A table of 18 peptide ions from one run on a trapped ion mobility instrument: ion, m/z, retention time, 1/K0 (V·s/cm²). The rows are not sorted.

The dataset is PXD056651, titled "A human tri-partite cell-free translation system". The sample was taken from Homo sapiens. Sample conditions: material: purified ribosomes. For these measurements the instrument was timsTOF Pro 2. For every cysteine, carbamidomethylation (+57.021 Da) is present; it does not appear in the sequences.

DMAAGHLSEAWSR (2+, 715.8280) RT 49.0 min; 1/K0 = 1.000
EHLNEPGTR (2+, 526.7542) RT 10.5 min; 1/K0 = 0.847
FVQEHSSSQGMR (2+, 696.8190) RT 12.8 min; 1/K0 = 0.967
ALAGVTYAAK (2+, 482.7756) RT 35.5 min; 1/K0 = 0.820
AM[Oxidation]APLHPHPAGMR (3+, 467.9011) RT 18.5 min; 1/K0 = 0.833
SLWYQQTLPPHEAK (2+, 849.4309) RT 56.2 min; 1/K0 = 1.070
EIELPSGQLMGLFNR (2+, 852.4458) RT 104.0 min; 1/K0 = 1.087
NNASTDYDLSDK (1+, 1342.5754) RT 25.5 min; 1/K0 = 1.545
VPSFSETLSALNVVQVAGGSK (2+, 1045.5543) RT 103.0 min; 1/K0 = 1.179
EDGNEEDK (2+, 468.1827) RT 0.3 min; 1/K0 = 0.775
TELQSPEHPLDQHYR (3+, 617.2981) RT 31.5 min; 1/K0 = 0.866
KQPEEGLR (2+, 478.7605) RT 10.0 min; 1/K0 = 0.819
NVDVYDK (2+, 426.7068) RT 19.3 min; 1/K0 = 0.759
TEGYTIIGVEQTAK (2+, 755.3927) RT 59.4 min; 1/K0 = 1.020
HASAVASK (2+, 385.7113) RT 1.5 min; 1/K0 = 0.764
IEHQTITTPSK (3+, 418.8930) RT 16.9 min; 1/K0 = 0.727
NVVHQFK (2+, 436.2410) RT 13.7 min; 1/K0 = 0.793
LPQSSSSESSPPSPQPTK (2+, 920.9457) RT 27.4 min; 1/K0 = 1.087